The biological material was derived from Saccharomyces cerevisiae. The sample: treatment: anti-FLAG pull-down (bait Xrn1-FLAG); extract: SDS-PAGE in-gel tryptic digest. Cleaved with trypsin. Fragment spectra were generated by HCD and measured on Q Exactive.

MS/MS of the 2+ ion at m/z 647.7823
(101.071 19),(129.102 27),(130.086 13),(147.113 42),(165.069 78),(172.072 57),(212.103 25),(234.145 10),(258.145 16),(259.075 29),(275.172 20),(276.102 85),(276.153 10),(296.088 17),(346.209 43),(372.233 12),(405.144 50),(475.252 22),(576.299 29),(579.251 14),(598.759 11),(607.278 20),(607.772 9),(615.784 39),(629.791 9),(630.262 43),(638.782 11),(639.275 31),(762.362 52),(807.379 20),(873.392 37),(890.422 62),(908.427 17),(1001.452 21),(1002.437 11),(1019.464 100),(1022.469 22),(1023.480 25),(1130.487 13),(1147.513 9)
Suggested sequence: M[Oxidation]QEQDATEAQK, 0.99
Mods: oxidation on M1
Formula: C50H83N15O23S
Precursor mass error: -0.5 ppm
Matched intensity: 68%
Bond coverage: 9 of 10
Source protein: rRNA-processing protein EBP2 (EBP2, P36049)
Measured neutral mass: 1293.550 Da
Matched peaks: 147.113 y1 | 275.172 y2 | 346.209 y3 | 475.252 y4 | 576.299 y5 | 762.362 y7 | 890.422 y8 | 1019.464 y9 | 1147.513 y10 | 276.102 b2 | 405.144 b3 | 129.102 y1-H2O | 130.086 y1-NH3 | 258.145 y2-NH3 | 873.392 y8-NH3 | 1001.452 y9-H2O | 1002.437 y9-NH3 | 1130.487 y10-NH3 | 212.103 b2-CH4SO | 259.075 b2-NH3 | 615.784 prec-CH4SO^2+ | 638.782 prec-H2O^2+ | 639.275 prec-NH3^2+ | 101.071 Imm-Q